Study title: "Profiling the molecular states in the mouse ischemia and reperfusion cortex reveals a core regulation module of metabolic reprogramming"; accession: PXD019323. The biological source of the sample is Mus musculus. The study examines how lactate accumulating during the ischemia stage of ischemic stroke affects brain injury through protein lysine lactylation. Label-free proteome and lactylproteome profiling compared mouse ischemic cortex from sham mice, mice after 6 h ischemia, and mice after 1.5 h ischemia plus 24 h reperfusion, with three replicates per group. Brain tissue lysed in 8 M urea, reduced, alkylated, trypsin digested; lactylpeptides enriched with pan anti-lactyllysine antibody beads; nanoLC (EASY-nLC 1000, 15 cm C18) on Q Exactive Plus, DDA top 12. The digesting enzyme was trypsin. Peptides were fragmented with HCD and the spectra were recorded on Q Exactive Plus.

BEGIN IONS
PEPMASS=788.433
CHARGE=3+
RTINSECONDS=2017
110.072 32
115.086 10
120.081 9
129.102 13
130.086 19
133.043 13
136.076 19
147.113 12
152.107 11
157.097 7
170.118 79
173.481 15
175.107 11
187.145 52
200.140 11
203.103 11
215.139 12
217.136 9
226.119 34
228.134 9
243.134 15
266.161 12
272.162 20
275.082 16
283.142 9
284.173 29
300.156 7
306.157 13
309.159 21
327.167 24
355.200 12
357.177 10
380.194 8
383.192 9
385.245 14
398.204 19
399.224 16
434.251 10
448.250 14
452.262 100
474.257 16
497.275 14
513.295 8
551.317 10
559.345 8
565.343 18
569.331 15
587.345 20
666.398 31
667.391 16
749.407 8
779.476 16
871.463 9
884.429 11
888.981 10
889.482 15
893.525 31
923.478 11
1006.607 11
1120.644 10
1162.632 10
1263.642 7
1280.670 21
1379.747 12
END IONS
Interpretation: TTK(+86.04)GLPQTAVC(+57.02)NLNITLPAHK
How sure: very likely, 90%
Modifications: hydroxyisobutyrylation on K3 and carbamidomethylation on C11
Chemical formula: C103H175N29O32S
Calculated monoisotopic mass: 2362.2679 Da
Intensity explained: 72%
Bond coverage: 14 of 20
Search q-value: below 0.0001
From protein: Ankyrin-3 (Ank3, G5E8K5)
Measured neutral mass: 2362.277 Da
Interpreted peaks:
- y1, 147.113
- y2, 284.173
- y4, 452.262
- y5, 565.343
- y6, 666.398
- y7, 779.476
- y8, 893.525
- y9, 1006.607
- y10, 1120.644
- y11, 1280.670
- y12, 1379.747
- y16^2, 888.981
- b2, 203.103
- b4, 474.257
- b5, 587.345
- y1-H2O, 129.102
- y1-NH3, 130.086
- y2-H2O, 266.161
- y4-H2O, 434.251
- y11-NH3, 1263.642
- b3-H2O, 399.224
- b5-H2O, 569.331
- b8-H2O^2, 448.250
- a2, 175.107
- a5, 559.345
- int. IT-CO, 187.145
- int. NL-CO, 200.140
- int. IT, 215.139
- int. PQ, 226.119
- int. NL, 228.134
- int. K(+86.04)G, 272.162
- int. C(+57.02)N, 275.082
- int. PAH, 306.157
- int. PQT-H2O, 309.159
- int. PQT, 327.167
- int. K(+86.04)GL, 385.245
- int. PQTA, 398.204
- int. PQTAV, 497.275
- imm. H, 110.072
- imm. C(cam), 133.043
- y16^2+i, 889.482